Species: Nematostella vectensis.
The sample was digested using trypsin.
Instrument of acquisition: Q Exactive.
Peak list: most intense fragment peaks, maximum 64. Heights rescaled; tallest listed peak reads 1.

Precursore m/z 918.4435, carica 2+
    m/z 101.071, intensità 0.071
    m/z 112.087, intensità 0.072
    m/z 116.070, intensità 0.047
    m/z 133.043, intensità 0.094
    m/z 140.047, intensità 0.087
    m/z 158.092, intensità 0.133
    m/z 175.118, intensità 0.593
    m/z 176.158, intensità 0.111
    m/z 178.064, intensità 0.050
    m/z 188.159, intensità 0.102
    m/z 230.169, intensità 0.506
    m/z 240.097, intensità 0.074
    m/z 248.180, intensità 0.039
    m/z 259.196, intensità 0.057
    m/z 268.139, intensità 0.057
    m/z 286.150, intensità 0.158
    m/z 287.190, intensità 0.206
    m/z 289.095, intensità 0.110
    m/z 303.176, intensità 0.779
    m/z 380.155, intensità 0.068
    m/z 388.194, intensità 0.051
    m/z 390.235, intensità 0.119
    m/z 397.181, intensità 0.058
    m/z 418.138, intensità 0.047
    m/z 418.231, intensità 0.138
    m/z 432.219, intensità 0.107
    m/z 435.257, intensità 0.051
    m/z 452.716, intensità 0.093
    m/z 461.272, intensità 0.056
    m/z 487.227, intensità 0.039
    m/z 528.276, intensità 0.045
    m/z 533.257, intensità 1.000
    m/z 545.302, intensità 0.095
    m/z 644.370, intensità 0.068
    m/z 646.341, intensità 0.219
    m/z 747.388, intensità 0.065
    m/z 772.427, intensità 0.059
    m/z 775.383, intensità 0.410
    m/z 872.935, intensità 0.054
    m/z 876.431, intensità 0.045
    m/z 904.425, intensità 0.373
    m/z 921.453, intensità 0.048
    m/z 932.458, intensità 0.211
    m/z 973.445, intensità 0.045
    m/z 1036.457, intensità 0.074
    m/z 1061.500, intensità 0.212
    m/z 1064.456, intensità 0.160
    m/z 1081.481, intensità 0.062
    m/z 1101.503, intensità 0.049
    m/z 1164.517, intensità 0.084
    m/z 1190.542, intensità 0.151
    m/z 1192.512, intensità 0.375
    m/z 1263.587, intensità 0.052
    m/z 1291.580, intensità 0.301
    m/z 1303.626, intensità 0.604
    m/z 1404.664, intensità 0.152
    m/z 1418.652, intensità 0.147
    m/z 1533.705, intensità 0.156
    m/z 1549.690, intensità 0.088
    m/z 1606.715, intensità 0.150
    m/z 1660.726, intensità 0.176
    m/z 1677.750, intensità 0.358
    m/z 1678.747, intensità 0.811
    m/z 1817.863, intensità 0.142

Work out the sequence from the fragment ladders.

With a charge of 2+, the precursor at m/z 918.4435 amounts to 1834.872 Da as a neutral molecule.

We read the y series from the C-terminus, starting from water plus a proton (19.018):
y1 175.118: +156.100 = R
y2 303.176: +128.058 = Q
y3 432.219: +129.043 = E
y4 545.302: +113.083 = L/I
y5 644.370: +99.068 = V
y6 772.427: +128.057 = Q
y7 932.458: +160.031 = C(+57.02)
y8 1061.500: +129.042 = E
y9 1190.542: +129.042 = E
y10 1303.626: +113.084 = L/I
y11 1418.652: +115.026 = D
y12 1549.690: +131.038 = M
Going from the last y ion to the whole peptide (MH+): 286.19 = G with the terminal +229.16

b-ion series, N-terminus onward, starting at 1.007 (a proton):
b1 287.190: +286.183 = G with the terminal +229.16
b2 418.231: +131.041 = M
b3 533.257: +115.026 = D
b4 646.341: +113.084 = L/I
b5 775.383: +129.042 = E
b6 904.425: +129.042 = E
b7 1064.456: +160.031 = C(+57.02)
b8 1192.512: +128.056 = Q
b9 1291.580: +99.068 = V
b10 1404.664: +113.084 = L/I
b11 1533.705: +129.041 = E
Whole peptide (MH+, less water) minus the last b ion: 284.16 = perhaps Q + R (order unknown)

The spectrum matches [+229.1629]-GMDLEEC[+57.0215]QVIEQR, whose calculated mass is 1834.876 Da. The ladders do not distinguish L from I.

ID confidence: 99%
Peak assignments: y1 = 175.118, y2 = 303.176, y3 = 432.219, y4 = 545.302, y5 = 644.370, y6 = 772.427, y7 = 932.458, y8 = 1061.500, y9 = 1190.542, y10 = 1303.626, y11 = 1418.652, y12 = 1549.690, b1 = 287.190, b2 = 418.231, b3 = 533.257, b4 = 646.341, b5 = 775.383, b6 = 904.425, b7 = 1064.456, b8 = 1192.512, b9 = 1291.580, b10 = 1404.664, b11 = 1533.705, y1-NH3 = 158.092, y2-NH3 = 286.150, y4-NH3 = 528.276, a1 = 259.196, a2 = 390.235, a5 = 747.388, a6 = 876.431, a7 = 1036.457, a8 = 1164.517, a9 = 1263.587, int. C[+57.0215]Q = 289.095, int. EC[+57.0215]Q = 418.138, imm Q = 101.071, imm R-NH3 = 112.087, imm C(cam) = 133.043, cleaved tag = 230.169